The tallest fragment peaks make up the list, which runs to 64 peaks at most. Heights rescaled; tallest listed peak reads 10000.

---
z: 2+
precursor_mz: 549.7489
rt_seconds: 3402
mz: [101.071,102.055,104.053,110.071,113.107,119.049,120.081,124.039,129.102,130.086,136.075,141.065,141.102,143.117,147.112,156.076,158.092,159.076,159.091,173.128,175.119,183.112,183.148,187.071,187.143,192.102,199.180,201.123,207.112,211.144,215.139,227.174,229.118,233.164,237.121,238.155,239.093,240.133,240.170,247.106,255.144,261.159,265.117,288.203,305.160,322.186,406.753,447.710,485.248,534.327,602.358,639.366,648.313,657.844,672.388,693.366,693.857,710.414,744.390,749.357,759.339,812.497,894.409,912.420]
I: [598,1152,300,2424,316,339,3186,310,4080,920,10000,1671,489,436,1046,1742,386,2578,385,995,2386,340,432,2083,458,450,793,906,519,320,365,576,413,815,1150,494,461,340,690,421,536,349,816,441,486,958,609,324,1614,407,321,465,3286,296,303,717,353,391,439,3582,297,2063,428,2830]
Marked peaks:
175.12	y1
322.19	y2
485.25	y3
648.31	y4
749.36	y5
912.42	y6
187.07	b2
158.09	y1-NH3
305.16	y2-NH3
894.41	y6-H2O
447.71	y6-H2O^2+
159.08	a2
237.12	internal YT-CO
247.11	internal YT-H2O
265.12	internal YT
102.06	immonium E
120.08	immonium F
136.08	immonium Y
Best match: GEYTYYFR (confidence 99%)
Chemical formula: C53H67N11O15 | Precursor mass error: +1.3 ppm | Bond coverage: 6 of 7 | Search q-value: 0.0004 | Protein: Cation-independent mannose-6-phosphate receptor (IGF2R, P11717) | Termini: one end was not made by the enzyme

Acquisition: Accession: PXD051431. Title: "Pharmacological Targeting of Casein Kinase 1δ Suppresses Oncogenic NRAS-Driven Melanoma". Organism(s): Homo sapiens. Conditions of this sample: material: cells; treatment: bait: FLAG-S-USP46; extract: tandem affinity purification (anti-FLAG then S-protein). For digestion, trypsin was used. Data were collected with HCD fragmentation on Q Exactive.